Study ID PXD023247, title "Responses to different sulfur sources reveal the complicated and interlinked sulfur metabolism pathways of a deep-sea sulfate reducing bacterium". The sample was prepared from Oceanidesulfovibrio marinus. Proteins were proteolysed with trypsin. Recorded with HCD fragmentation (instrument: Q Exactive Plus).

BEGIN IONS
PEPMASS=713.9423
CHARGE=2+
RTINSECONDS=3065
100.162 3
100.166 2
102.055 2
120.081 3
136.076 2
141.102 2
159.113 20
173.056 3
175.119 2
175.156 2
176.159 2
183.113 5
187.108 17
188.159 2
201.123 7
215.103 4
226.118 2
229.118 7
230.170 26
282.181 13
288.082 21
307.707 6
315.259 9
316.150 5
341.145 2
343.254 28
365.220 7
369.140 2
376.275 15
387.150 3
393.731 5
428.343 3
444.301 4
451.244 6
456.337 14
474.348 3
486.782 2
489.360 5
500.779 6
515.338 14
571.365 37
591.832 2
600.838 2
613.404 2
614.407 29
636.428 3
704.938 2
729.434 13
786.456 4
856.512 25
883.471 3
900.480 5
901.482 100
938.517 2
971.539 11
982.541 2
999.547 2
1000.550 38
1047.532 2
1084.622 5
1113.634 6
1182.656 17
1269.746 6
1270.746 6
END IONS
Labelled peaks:
| m/z | ion |
|---|---|
| 376.28 | y1 |
| 489.36 | y2 |
| 636.43 | y3 |
| 856.51 | y5 |
| 971.54 | y6 |
| 1084.62 | y7 |
| 343.25 | b1 |
| 456.34 | b2 |
| 571.37 | b3 |
| 938.52 | b6 |
| 315.26 | a1 |
| 428.34 | a2 |
| 704.94 | prec-H2O 2+ |
| 120.08 | Imm-F |
| 136.08 | Imm-Y |
| 230.17 | intact tag |
Rank 1: (tmt)-LIN(deam)GYFLK(tmt)
Probability: 99%
Lower-ranked matches: n/a
Modifications: a TMT 6/10/11-plex tag on the N-terminus, deamidation on N3 and a TMT 6/10/11-plex tag on K8
Chemical formula: C64[13C]8H113N11[15N]2O16
Precursor error: +4.4 ppm
Bonds covered: 6 of 7
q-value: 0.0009
Protein match: Formate dehydrogenase-N subunit alpha (fdnG, A0A6P1ZH23)
Species: Oceanidesulfovibrio marinus